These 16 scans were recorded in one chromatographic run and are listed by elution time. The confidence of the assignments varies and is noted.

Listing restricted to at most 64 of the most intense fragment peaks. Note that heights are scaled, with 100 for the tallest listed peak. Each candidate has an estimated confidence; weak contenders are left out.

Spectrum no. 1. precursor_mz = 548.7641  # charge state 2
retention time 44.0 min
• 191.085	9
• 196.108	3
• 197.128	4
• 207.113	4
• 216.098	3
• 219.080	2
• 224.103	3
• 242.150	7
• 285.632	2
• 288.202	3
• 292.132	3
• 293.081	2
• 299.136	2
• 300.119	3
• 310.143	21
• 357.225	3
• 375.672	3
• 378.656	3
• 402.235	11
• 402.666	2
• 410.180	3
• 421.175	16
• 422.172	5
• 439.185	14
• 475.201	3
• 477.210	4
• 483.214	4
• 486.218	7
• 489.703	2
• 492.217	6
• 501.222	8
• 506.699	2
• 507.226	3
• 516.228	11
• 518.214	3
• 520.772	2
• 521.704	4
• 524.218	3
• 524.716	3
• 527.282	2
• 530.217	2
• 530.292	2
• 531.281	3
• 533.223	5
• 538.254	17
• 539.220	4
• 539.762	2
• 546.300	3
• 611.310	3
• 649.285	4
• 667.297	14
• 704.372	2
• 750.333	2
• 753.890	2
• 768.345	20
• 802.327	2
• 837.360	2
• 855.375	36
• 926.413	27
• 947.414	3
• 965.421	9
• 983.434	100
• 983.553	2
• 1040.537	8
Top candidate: IGASTEVEM(+31.99)K (confidence 90%)
Chemical formula: C44H77N11O19S | Protein: Chaperonin GroEL (groEL, Q8KF02) | Taxon: Chlorobaculum tepidum | Observed mass: 1095.514 Da
Fragment matches:
m/z 216.10: internal GAS
m/z 242.15: b3+
m/z 292.13: y2-H2O+
m/z 293.08: internal EM(+31.99)
m/z 310.14: y2+
m/z 375.67: y6-H2O++
m/z 421.18: y3-H2O+
m/z 439.19: y3+
m/z 483.21: y9-H2O++
m/z 492.22: y9++
m/z 538.25: y4+
m/z 539.76: p-H2O++
m/z 649.29: y5-H2O+
m/z 667.30: y5+
m/z 750.33: y6-H2O+
m/z 768.35: y6+
m/z 837.36: y7-H2O+
m/z 855.38: y7+
m/z 926.41: y8+
m/z 965.42: y9-H2O+
m/z 983.43: y9+

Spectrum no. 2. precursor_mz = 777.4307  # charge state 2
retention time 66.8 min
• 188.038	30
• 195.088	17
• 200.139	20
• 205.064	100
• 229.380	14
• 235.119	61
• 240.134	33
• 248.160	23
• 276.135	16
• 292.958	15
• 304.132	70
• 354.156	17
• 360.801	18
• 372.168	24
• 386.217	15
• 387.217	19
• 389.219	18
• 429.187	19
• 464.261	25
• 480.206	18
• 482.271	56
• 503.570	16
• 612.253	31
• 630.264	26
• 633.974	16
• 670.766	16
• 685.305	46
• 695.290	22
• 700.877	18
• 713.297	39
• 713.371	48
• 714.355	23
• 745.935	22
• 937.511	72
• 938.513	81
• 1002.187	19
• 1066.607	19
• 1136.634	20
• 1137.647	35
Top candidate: GM(+15.99)VIAKPGSITPHTK via the M+1 peak (confidence 90%)
Chemical formula: C68H117N19O20S | Protein: Elongation factor Tu (tuf, Q8KAH0) | Taxon: Chlorobaculum tepidum | Observed mass: 1552.847 Da (M+1 peak)
Fragment matches:
m/z 205.06: b2+
m/z 240.13: b3-CH4SO+
m/z 248.16: y2+
m/z 276.14: a3+
m/z 304.13: b3+
m/z 464.26: y4-H2O+
m/z 482.27: y4+
m/z 937.51: y9+
m/z 938.51: y9+ iso1
m/z 1136.63: y11+

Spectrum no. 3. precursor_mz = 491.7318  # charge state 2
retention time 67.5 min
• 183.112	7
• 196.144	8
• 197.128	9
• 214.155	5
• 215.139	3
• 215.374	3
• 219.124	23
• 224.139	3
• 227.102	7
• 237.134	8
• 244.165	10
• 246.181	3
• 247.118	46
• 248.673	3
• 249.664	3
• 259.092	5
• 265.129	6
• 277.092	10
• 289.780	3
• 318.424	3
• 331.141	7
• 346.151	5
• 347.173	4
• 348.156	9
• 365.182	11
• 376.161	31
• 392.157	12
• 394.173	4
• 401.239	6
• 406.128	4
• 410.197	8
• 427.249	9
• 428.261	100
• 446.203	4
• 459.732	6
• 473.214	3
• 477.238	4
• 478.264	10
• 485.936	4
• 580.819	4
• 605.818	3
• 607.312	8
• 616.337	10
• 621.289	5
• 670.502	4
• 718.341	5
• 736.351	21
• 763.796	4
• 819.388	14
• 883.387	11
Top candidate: VM(+15.99)EELW(+31.99)K (confidence 90%)
Chemical formula: C43H67N9O15S | Protein: UDP-glucose 6-dehydrogenase (CT1177, Q8KD77) | Taxon: Chlorobaculum tepidum | Observed mass: 981.449 Da
Fragment matches:
m/z 183.11: b2-CH4SO+
m/z 347.17: y2-H2O+
m/z 348.16: a3+
m/z 365.18: y2+
m/z 459.73: p-CH4SO++
m/z 478.26: y3+
m/z 607.31: y4+
m/z 718.34: y5-H2O+
m/z 736.35: y5+
m/z 819.39: y6-CH4SO+
m/z 883.39: y6+

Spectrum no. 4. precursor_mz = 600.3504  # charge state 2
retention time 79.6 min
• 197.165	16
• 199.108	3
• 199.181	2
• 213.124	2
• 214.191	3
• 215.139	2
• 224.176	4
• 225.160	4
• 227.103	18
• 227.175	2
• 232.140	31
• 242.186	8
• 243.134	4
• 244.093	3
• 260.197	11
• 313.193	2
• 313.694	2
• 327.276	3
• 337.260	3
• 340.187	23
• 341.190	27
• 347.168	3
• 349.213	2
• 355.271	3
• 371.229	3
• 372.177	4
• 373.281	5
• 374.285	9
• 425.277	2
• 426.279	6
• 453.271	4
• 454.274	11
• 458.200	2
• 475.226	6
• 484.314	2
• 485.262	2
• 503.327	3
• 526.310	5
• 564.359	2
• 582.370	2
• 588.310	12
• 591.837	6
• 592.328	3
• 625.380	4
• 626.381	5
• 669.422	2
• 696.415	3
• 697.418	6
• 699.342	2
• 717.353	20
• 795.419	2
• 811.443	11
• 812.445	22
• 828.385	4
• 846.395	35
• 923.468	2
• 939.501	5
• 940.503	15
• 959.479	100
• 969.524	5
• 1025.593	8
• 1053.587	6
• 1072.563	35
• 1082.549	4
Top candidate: RIAANVADQLK via the M+1 peak (confidence 70%)
Observed mass: 1198.686 Da (M+1 peak)
Fragment matches:
m/z 242.19: y2-H2O+
m/z 260.20: y2+
m/z 313.19: b6++
m/z 313.69: b6++ iso1
m/z 371.23: y3-NH3+
m/z 526.31: b5+
m/z 625.38: b6+
m/z 626.38: b6+ iso1
m/z 696.42: b7+
m/z 697.42: b7+ iso1
m/z 811.44: b8+
m/z 812.45: b8+ iso1
m/z 939.50: b9+
m/z 940.50: b9+ iso1

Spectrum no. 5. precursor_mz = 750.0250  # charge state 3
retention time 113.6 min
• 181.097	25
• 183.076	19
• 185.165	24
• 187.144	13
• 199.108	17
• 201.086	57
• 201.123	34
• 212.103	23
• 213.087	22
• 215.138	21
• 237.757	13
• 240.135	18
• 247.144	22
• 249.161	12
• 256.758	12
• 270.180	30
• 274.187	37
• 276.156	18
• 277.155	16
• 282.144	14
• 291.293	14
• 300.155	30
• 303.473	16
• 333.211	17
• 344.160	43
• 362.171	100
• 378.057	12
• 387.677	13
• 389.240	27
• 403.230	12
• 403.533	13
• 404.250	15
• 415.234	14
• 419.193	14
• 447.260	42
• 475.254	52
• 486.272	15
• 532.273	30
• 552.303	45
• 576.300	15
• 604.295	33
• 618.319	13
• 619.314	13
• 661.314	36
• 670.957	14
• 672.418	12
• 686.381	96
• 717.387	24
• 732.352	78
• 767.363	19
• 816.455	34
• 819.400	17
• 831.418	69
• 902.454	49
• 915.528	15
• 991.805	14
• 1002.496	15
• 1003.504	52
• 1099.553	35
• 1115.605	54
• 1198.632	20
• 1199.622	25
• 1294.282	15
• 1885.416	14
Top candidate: EGSTYKTWYQTAVAEEEVR via the M+1 peak (confidence 99%)
Chemical formula: C99H147N25O35 | Protein: N-acetylmuramoyl-L-alanine amidase (CT1225, Q8KD30) | Taxon: Chlorobaculum tepidum | Observed mass: 2247.053 Da (M+1 peak)
Fragment matches:
m/z 274.19: y2+
m/z 282.14: internal VAE-H2O
m/z 300.16: internal VAE
m/z 403.23: y3+
m/z 532.27: y4+
m/z 661.31: y5+
m/z 732.35: y6+
m/z 767.36: b7+
m/z 831.42: y7+
m/z 902.45: y8+
m/z 1003.50: y9+

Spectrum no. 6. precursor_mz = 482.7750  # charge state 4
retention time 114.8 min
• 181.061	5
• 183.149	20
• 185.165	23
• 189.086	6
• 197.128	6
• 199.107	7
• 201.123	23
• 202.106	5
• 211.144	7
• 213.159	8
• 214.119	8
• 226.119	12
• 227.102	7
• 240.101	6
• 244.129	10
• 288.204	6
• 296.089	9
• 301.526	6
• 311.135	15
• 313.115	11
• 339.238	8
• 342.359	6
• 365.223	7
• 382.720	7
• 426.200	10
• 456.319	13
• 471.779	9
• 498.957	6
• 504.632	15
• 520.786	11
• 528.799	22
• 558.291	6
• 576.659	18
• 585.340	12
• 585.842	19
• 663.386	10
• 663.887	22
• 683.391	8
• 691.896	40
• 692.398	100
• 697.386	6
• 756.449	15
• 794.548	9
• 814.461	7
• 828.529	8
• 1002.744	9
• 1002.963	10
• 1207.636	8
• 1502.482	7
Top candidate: TVTDKGGVINNVLEVGRR via the M+1 peak (confidence 90%)
Chemical formula: C81H143N27O27 | Protein: Small ribosomal subunit protein bS6 (rpsF, Q8KAM1) | Taxon: Chlorobaculum tepidum | Observed mass: 1927.071 Da (M+1 peak)
Fragment matches:
m/z 201.12: b2+
m/z 214.12: internal GGV
m/z 365.22: y6++
m/z 471.78: y8++
m/z 528.80: y9++
m/z 585.34: y10++
m/z 585.84: y10++ iso1
m/z 663.39: y12++
m/z 663.89: y12++ iso1
m/z 683.39: y13-NH3++
m/z 691.90: y13++
m/z 692.40: y13++ iso1

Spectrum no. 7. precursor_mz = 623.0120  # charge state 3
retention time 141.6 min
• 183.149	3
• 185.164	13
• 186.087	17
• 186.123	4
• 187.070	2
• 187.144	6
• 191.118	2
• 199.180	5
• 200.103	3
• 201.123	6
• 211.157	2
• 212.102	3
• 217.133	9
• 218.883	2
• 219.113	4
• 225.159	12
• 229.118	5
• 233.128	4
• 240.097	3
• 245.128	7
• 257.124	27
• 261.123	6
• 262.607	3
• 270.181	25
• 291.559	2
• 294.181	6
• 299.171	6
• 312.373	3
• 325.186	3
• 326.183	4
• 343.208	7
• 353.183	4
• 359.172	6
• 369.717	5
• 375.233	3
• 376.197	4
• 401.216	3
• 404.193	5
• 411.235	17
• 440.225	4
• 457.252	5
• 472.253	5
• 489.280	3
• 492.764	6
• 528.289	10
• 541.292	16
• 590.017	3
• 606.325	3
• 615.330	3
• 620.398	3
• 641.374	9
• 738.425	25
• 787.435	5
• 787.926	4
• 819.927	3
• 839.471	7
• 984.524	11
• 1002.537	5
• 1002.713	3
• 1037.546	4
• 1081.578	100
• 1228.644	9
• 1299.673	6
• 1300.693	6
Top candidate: unidentified
Observed mass: 1866.014 Da

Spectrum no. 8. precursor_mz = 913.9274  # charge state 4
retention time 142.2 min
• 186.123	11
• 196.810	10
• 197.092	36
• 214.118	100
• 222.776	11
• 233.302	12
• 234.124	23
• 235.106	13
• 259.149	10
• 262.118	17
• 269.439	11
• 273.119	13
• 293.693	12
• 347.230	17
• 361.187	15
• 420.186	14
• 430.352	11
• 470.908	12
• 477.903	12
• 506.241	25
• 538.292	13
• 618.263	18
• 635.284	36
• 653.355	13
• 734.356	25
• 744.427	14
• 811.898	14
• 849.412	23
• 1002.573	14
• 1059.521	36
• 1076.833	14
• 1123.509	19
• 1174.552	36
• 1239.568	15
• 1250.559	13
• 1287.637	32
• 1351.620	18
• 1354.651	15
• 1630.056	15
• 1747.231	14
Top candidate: VNFSGQFFDAHSYGVDKETGIIDM(+15.99)NKVEEMAR via the M+2 peak (confidence 85%)
Chemical formula: C159H240N42O53S2 | Protein: Serine hydroxymethyltransferase (glyA, Q8KC36) | Taxon: Chlorobaculum tepidum | Observed mass: 3651.680 Da (M+2 peak)
Fragment matches:
m/z 186.12: a2+
m/z 197.09: b2-NH3+
m/z 214.12: b2+
m/z 234.12: internal NF-CO
m/z 235.11: internal FS
m/z 262.12: internal NF
m/z 273.12: internal SGQ
m/z 361.19: b3+
m/z 420.19: internal FSGQ
m/z 506.24: y4+
m/z 618.26: y5-NH3+
m/z 635.28: y5+
m/z 734.36: y6+
m/z 811.90: y14++
m/z 1059.52: y9-CH4SO+
m/z 1123.51: y9+
m/z 1174.55: y10-CH4SO+
m/z 1250.56: b11+
m/z 1287.64: y11-CH4SO+
m/z 1351.62: y11+

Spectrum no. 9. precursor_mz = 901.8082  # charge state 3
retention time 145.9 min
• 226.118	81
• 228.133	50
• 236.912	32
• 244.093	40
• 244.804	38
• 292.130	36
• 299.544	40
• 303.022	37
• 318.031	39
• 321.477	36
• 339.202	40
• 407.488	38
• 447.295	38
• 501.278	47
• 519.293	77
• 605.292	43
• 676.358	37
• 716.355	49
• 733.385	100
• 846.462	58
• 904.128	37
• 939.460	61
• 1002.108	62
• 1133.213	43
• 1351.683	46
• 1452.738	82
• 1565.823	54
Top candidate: LNKYYQEVVLTEQTFIKDQNTK via the M+1 peak (confidence 90%)
Chemical formula: C122H192N30O39 | Protein: Elongation factor Ts (tsf, Q8KBK7) | Taxon: Chlorobaculum tepidum | Observed mass: 2702.403 Da (M+1 peak)
Fragment matches:
m/z 228.13: b2+
m/z 244.09: internal DQ
m/z 292.13: internal YQ
m/z 339.20: b3-NH3+
m/z 501.28: b4-H2O+
m/z 519.29: b4+
m/z 605.29: y5+
m/z 676.36: b11++
m/z 716.36: y6-NH3+
m/z 733.39: y6+
m/z 846.46: y7+
m/z 939.46: b7+
m/z 1351.68: y11+
m/z 1452.74: y12+
m/z 1565.82: y13+

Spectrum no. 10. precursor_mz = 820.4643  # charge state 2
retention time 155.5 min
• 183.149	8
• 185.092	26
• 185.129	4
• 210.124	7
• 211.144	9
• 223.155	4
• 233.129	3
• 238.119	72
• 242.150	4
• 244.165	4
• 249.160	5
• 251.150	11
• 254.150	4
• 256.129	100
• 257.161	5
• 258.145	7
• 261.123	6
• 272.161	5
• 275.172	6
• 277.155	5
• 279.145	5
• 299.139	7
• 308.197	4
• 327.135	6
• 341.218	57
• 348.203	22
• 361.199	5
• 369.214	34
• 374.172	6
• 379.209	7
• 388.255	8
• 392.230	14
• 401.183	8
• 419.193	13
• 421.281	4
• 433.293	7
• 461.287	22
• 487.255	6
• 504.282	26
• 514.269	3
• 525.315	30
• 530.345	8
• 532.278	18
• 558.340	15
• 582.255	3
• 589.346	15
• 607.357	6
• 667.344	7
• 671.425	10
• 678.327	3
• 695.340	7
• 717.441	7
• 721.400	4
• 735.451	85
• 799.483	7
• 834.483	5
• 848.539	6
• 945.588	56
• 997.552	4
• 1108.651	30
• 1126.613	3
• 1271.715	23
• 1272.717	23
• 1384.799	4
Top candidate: PSAIYYPIPLHLQK (confidence 99%)
Chemical formula: C80H122N18O19 | Protein: DegT/DnrJ/EryC1/StrS family protein (CT1477, Q8KCE5) | Taxon: Chlorobaculum tepidum | Observed mass: 1638.914 Da
Fragment matches:
m/z 183.15: internal PI-CO
m/z 185.09: b2+
m/z 185.13: internal AI
m/z 211.14: internal PI
m/z 223.16: internal LH-CO
m/z 233.13: internal YP-CO
m/z 238.12: b3-H2O+
m/z 242.15: internal LQ
m/z 249.16: internal IY-CO
m/z 251.15: internal LH
m/z 254.15: internal SAI-H2O
m/z 256.13: b3+
m/z 257.16: y2-H2O+
m/z 258.15: y2-NH3+
m/z 261.12: internal YP
m/z 272.16: internal SAI
m/z 275.17: y2+
m/z 277.16: internal IY
m/z 299.14: internal YY-CO
m/z 308.20: internal PIP
m/z 327.14: internal YY
m/z 341.22: a4+
m/z 348.20: internal PLH
m/z 369.21: b4+
m/z 379.21: internal HLQ
m/z 388.26: y3+
m/z 421.28: internal PIPL
m/z 461.29: internal IPLH
m/z 504.28: a5+
m/z 514.27: b5-H2O+
m/z 525.32: y4+
m/z 532.28: b5+
m/z 558.34: internal PIPLH
m/z 589.35: internal PLHLQ
m/z 667.34: a6+
m/z 671.43: internal PIPLHL
m/z 695.34: b6+
m/z 735.45: y6+
m/z 848.54: y7+
m/z 945.59: y8+
m/z 1108.65: y9+
m/z 1271.72: y10+
m/z 1272.72: y10+ iso1
m/z 1384.80: y11+

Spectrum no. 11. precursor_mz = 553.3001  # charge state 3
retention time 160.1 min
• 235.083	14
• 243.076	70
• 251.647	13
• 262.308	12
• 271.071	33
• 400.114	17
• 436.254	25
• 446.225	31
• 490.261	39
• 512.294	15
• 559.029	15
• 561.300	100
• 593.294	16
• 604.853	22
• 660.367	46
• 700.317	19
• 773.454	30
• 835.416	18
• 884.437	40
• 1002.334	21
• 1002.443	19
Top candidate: GLMM(+15.99)PPGLALVAVSER via the M+1 peak (confidence 50%); GLM(+15.99)MPPGLALVAVSER via the M+1 peak (confidence 40%)
Protein: Aminotransferase, class V (CT0070, Q8KG98) | Taxon: Chlorobaculum tepidum | Observed mass: 1656.878 Da (M+1 peak)
Fragment matches, taking the likeliest candidate:
m/z 436.25: internal PPGLA
m/z 490.26: y4+
m/z 561.30: y5+
m/z 604.85: y12++
m/z 660.37: y6+
m/z 700.32: b7+
m/z 773.45: y7+
m/z 884.44: b9+

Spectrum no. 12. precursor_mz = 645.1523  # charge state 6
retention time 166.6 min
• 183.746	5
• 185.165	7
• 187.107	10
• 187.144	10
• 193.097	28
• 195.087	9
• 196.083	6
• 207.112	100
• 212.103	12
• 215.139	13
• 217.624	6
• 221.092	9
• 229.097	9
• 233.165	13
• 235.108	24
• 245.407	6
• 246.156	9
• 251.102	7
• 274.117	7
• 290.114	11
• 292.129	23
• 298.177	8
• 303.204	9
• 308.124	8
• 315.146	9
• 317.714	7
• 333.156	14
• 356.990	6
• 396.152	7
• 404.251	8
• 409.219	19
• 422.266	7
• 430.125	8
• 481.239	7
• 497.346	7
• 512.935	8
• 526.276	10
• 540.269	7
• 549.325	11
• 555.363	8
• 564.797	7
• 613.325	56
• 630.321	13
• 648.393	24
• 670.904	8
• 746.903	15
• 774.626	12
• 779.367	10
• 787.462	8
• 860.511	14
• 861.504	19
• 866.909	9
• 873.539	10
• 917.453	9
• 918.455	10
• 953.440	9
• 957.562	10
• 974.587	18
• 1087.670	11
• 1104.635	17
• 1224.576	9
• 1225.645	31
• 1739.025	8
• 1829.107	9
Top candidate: SFGYSVIENMVGHGIGSELHEEPAVPNYGRPHTGVK via the M+1 peak (confidence 60%)
Observed mass: 3864.870 Da (M+1 peak)
Fragment matches:
m/z 207.11: a2+
m/z 235.11: b2+
m/z 274.12: b3-H2O+
m/z 290.11: internal GYS-H2O
m/z 292.13: b3+
m/z 303.20: y3+
m/z 308.12: internal GYS
m/z 396.15: internal HEE
m/z 404.25: y4+
m/z 409.22: y11+++
m/z 564.80: y10++
m/z 613.33: y11++
m/z 746.90: y14++
m/z 1225.65: y11+

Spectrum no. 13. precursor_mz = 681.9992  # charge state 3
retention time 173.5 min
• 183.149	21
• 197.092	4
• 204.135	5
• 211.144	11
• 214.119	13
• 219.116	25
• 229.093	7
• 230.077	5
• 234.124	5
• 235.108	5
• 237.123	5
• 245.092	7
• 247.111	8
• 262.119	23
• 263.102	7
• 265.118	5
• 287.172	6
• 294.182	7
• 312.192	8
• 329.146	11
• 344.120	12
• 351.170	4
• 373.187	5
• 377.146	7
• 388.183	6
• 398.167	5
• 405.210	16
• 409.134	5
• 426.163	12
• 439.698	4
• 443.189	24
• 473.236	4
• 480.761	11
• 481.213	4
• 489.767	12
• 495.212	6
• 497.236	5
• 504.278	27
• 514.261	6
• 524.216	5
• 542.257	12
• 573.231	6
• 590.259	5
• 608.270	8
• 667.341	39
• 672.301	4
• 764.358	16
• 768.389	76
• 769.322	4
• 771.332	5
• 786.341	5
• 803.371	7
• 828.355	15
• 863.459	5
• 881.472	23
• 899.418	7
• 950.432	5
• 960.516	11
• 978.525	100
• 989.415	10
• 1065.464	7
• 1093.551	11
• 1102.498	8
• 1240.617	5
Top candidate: VNNDVFNFDPLTYVTER via the M+1 peak (confidence 99%)
Chemical formula: C92H135N23O30 | Protein: Heterodisulfide reductase, subunit A/hydrogenase, delta subunit, putative (CT0867, Q8KE25) | Taxon: Chlorobaculum tepidum | Observed mass: 2042.976 Da (M+1 peak)
Fragment matches:
m/z 183.15: internal PL-CO
m/z 197.09: b2-NH3+
m/z 211.14: internal PL
m/z 214.12: b2+
m/z 229.09: internal NN
m/z 230.08: internal ND
m/z 234.12: internal FN-CO
m/z 235.11: internal FD-CO
m/z 237.12: internal TY-CO
m/z 262.12: internal FN
m/z 263.10: internal FD
m/z 265.12: internal TY
m/z 294.18: internal PLT-H2O
m/z 312.19: internal PLT
m/z 329.15: internal NDV
m/z 344.12: internal NND
m/z 377.15: internal NFD
m/z 388.18: y3-NH3+
m/z 405.21: y3+
m/z 426.16: b4-NH3+
m/z 443.19: b4+
m/z 473.24: internal FDPL
m/z 480.76: y8-H2O++
m/z 489.77: y8++
m/z 504.28: y4+
m/z 514.26: a5+
m/z 524.22: internal FNFD
m/z 542.26: b5+
m/z 667.34: y5+
m/z 672.30: b6-NH3+
m/z 768.39: y6+
m/z 786.34: b7-NH3+
m/z 803.37: b7+
m/z 863.46: y7-H2O+
m/z 881.47: y7+
m/z 950.43: b8+
m/z 960.52: y8-H2O+
m/z 978.53: y8+
m/z 1065.46: b9+
m/z 1093.55: y9+
m/z 1240.62: y10+

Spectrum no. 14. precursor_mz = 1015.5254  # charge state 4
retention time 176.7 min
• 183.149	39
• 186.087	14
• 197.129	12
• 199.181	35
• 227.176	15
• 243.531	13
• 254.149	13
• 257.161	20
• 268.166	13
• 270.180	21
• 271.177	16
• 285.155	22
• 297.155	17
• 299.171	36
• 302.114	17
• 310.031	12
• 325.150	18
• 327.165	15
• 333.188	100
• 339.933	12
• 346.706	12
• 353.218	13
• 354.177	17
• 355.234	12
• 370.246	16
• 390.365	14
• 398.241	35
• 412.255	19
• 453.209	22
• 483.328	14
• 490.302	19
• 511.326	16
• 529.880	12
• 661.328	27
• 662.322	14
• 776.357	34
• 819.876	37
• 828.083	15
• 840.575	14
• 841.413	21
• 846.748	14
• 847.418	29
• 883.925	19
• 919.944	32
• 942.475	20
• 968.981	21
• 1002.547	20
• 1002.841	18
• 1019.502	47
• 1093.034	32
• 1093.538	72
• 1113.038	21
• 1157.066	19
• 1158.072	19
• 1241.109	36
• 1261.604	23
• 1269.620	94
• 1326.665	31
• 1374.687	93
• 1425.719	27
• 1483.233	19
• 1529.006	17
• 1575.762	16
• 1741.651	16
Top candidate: LIQGVGAGLVWDTPIGPAQFTVAKPFAFERDDVNDSAR via the M+1 peak (confidence 90%)
Chemical formula: C184H281N49O55 | Protein: PNPLA domain-containing protein (CT1556, Q8KC70) | Taxon: Chlorobaculum tepidum | Observed mass: 4058.072 Da (M+1 peak)
Fragment matches:
m/z 186.09: internal QG
m/z 199.18: a2+
m/z 227.18: b2+
m/z 268.17: internal PIG
m/z 270.18: internal GLV
m/z 285.16: internal QGV
m/z 297.16: internal PAQ
m/z 299.17: internal IQG
m/z 302.11: internal WD
m/z 333.19: y3+
m/z 354.18: internal GPAQ
m/z 355.23: b3+
m/z 398.24: internal IQGV
m/z 412.26: b4+
m/z 483.33: a5+
m/z 511.33: b5+
m/z 661.33: y6+
m/z 776.36: y7+
m/z 819.88: y14++
m/z 846.75: y23+++
m/z 883.93: y15++
m/z 968.98: y17++
m/z 1019.50: y18++
m/z 1093.03: y19++
m/z 1093.54: y19++ iso1
m/z 1157.07: y20++
m/z 1241.11: y22++
m/z 1269.62: y23++
m/z 1374.69: y25++
m/z 1575.76: y28++

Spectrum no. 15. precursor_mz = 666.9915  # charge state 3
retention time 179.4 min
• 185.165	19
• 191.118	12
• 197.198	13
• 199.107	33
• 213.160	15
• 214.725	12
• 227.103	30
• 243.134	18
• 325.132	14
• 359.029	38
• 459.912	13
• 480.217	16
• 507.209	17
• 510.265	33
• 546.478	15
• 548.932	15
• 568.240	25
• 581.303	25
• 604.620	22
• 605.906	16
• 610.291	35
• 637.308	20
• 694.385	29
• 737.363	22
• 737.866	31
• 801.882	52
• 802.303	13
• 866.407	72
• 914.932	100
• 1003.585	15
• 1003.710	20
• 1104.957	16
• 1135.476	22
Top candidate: GLPEEISALEEDLAFTSR plus a sodium ion in place of a proton (+21.982 Da), site not determined (confidence 40%)
Observed mass: 1997.953 Da
Fragment matches:
m/z 199.11: internal PE-CO
m/z 227.10: internal PE
m/z 243.13: internal EI
m/z 510.27: y4+
m/z 581.30: y5+
m/z 610.29: y16+++
m/z 637.31: y11++
m/z 694.39: y6+
m/z 737.36: y13++
m/z 737.87: y13++ iso1
m/z 801.88: y14++
m/z 866.41: y15++
m/z 914.93: y16++

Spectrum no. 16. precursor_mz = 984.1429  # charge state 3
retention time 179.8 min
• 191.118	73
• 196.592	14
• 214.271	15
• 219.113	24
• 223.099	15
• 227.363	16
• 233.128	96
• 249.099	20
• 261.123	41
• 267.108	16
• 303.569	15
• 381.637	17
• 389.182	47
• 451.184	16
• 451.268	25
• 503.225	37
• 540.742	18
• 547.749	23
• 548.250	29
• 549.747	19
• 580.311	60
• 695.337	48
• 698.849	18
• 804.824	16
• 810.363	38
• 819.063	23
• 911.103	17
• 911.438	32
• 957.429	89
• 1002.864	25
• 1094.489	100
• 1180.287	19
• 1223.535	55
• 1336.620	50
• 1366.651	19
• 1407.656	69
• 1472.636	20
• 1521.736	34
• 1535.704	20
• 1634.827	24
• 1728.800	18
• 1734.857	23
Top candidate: AFPYQNVEHETLLALEHFDDEYIR via the M+1 peak (confidence 85%)
Chemical formula: C135H193N33O42 | Protein: Oxidoreductase, FAD-binding (CT1139, Q8KDB5) | Taxon: Chlorobaculum tepidum | Observed mass: 2949.407 Da (M+1 peak)
Fragment matches:
m/z 191.12: a2+
m/z 219.11: b2+
m/z 233.13: internal PY-CO
m/z 249.10: internal EH-H2O
m/z 261.12: internal PY
m/z 267.11: internal EH
m/z 389.18: internal PYQ
m/z 451.27: y3+
m/z 503.23: internal PYQN
m/z 547.75: y8++
m/z 548.25: y8++ iso1
m/z 580.31: y4+
m/z 695.34: y5+
m/z 810.36: y6+
m/z 911.10: y22+++
m/z 911.44: y22+++ iso1
m/z 957.43: y7+
m/z 1094.49: y8+
m/z 1223.54: y9+
m/z 1336.62: y10+
m/z 1407.66: y11+
m/z 1734.86: y14+

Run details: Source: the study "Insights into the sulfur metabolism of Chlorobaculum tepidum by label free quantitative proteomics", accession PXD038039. Species of origin: Chlorobaculum tepidum TLS. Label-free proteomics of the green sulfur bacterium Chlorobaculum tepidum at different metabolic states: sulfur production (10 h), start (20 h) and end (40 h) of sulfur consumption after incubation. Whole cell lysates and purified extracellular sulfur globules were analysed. Recorded for this sample: material: whole cell lysate; time: 40 hours post incubation. Protease: trypsin. Fragmented by HCD.